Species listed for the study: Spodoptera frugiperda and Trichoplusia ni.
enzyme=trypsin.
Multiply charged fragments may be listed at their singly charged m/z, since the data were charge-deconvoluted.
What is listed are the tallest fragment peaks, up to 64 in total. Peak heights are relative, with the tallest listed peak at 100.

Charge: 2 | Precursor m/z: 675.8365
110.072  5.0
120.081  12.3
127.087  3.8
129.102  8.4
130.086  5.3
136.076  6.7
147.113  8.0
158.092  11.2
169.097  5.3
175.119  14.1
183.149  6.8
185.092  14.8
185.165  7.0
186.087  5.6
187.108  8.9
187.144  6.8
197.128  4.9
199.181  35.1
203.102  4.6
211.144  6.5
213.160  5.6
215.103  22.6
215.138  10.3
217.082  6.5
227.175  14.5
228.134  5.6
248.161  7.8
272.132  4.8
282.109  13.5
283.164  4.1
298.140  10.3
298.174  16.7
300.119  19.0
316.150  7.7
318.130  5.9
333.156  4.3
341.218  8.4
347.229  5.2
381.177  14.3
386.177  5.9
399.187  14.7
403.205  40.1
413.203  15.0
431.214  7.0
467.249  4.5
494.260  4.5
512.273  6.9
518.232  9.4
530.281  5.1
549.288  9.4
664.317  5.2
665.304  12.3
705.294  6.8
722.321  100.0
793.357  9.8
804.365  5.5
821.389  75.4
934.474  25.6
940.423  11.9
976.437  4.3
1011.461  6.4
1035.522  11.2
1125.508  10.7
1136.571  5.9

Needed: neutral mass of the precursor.
First m/z − 1.00728, then × 2: 1349.658 Da.

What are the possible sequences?
VDTTLVGFDNNR
Estimated confidence: confident, 99%

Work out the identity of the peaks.
175.119: y1 | 403.205: y3 | 518.232: y4 | 665.304: y5 | 722.321: y6 | 821.389: y7 | 934.474: y8 | 1035.522: y9 | 1136.571: y10 | 215.103: b2 | 316.150: b3 | 530.281: b5 | 158.092: y1-NH3 | 272.132: y2-NH3 | 386.177: y3-NH3 | 705.294: y6-NH3 | 804.365: y7-NH3 | 298.140: b3-H2O | 399.187: b4-H2O | 512.273: b5-H2O | 187.108: a2 | 185.092: int TT-H2O | 185.165: int LV-CO | 187.144: int TL-CO | 197.128: int TL-H2O | 203.102: int TT | 213.160: int LV | 215.138: int TL | 217.082: int DT | 300.119: int DTT-H2O | 318.130: int DTT | 431.214: int DTTL | 120.081: immonium F

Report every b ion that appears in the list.
b2, b3 and b5.